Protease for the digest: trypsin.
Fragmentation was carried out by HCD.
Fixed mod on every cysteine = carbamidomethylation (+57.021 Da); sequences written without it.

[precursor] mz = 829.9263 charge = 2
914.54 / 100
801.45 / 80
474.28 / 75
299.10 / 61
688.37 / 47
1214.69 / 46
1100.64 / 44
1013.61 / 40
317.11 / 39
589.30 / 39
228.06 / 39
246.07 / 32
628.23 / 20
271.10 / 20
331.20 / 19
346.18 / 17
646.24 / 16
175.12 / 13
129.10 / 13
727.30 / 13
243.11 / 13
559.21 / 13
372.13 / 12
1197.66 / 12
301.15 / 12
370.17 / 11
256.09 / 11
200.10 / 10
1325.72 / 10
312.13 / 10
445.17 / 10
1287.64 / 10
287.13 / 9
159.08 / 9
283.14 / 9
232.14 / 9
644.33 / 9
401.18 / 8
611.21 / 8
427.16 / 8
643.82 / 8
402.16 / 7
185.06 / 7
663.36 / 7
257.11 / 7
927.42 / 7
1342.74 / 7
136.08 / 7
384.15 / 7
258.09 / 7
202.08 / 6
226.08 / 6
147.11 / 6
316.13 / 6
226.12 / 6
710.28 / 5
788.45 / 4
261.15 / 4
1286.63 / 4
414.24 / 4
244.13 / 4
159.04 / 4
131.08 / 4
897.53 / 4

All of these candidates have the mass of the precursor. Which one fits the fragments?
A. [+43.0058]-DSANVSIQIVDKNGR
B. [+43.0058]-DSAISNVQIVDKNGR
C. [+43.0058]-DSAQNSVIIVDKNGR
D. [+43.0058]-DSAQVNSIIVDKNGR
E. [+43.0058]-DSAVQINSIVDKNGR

Answer: C

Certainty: 0.99
Ion assignments:
y1 +R: 175.12
y2 +G: 232.14
y3 +N: 346.18
y4 +K: 474.28
y5 +D: 589.30
y6 +V: 688.37
y7 +I: 801.45
y8 +I: 914.54
y9 +V: 1013.61
y10 +S: 1100.64
y11 +N: 1214.69
y12 +Q: 1342.74
b1 +[+43.0058]-D: 159.04
b2 +S: 246.07
b3 +A: 317.11
b4 +Q: 445.17
b5 +N: 559.21
b6 +S: 646.24
y11-NH3: 1197.66
y12-NH3: 1325.72
y12-NH3++: 663.36
b2-H2O: 228.06
b3-H2O: 299.10
b4-H2O: 427.16
b6-H2O: 628.23
b7-H2O: 727.30
internal SA-CO: 131.08
internal SA: 159.08
internal AQ: 200.10
internal NS: 202.08
internal QN: 243.11
internal DK: 244.13
internal NSV-H2O: 283.14
internal SAQ: 287.13
internal NSV: 301.15
internal SAQN: 401.18
internal NSVI: 414.24